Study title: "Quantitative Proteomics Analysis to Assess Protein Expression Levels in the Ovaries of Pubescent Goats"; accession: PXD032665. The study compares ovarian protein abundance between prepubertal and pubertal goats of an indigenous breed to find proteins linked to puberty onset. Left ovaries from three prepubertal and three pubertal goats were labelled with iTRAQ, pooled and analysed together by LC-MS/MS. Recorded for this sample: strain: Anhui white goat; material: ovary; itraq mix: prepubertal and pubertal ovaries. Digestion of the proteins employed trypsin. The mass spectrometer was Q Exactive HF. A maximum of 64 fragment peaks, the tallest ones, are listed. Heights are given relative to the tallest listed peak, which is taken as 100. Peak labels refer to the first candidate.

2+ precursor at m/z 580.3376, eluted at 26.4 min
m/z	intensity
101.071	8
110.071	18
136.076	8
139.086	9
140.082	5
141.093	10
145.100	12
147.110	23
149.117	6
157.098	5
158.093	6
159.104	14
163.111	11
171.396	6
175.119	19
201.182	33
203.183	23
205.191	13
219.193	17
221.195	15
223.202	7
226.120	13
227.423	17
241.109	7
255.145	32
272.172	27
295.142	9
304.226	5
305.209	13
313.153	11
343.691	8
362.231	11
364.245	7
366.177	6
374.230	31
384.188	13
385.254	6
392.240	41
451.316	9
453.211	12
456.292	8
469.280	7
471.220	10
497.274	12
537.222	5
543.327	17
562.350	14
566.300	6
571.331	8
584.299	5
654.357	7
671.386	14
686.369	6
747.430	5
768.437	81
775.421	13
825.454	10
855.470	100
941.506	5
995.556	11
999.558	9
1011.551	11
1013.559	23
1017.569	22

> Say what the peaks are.
175.12	y1 +R
272.17	y2 +P
385.25	y3 +L
456.29	y4 +A
543.33	y5 +S
671.39	y6 +Q
768.44	y7 +P
392.24	b1 +[iTRAQ8plex]-S
775.42	b5
158.09	y1-NH3
255.15	y2-NH3
654.36	y6-NH3
686.37	b4-H2O
364.25	a1
747.43	a5
571.33	precursor-H2O^2
295.14	internal PQS-H2O
313.15	internal PQS
384.19	internal PQSA
497.27	internal PQSAL
101.07	Q immonium

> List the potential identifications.
[iTRAQ8plex]-SPQSALPR (prob. 0.99)

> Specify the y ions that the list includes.
y1, y2, y3, y4, y5, y6 and y7.

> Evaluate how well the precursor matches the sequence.
Calc. m/z 580.3405, error -4.9 ppm.

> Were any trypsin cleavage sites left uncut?
Missed cleavages: none.